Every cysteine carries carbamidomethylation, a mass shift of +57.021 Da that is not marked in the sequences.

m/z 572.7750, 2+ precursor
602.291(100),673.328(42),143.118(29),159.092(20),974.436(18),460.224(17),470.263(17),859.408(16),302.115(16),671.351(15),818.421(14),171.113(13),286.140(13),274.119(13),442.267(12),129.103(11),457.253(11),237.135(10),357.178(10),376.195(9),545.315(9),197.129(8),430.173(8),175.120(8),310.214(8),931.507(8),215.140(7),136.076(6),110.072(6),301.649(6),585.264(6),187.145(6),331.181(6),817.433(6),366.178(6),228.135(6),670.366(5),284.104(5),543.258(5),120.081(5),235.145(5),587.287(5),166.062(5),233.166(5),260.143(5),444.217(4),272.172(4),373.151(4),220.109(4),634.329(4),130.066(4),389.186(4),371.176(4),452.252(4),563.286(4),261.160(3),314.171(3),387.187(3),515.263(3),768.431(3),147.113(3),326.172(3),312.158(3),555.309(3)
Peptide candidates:
#1 GIDWAPESNR, 99%
PTMs: none | Molecular formula: C49H73N15O17 | Calculated monoisotopic mass: 1143.5309 Da | Explained intensity: 51% | Order not fixed by the main ion series: G1-I2, P6-E7, S8-N9
Annotation: 602.291 [y5], 673.328 [y6], 143.118 [a2], 159.092 [imm(W)], 974.436 [y8], 859.408 [y7], 302.115 [internal DW], 171.113 [b2], 286.140 [b3], 274.119 [internal DW-CO], 376.195 [y3], 175.120 [y1], 301.649 [y5 2+], 585.264 [y5-NH3], 543.258 [b5], 373.151 [internal DWA], 515.263 [a5]

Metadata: The analysed material came from Homo sapiens. Peptide fragmentation: HCD.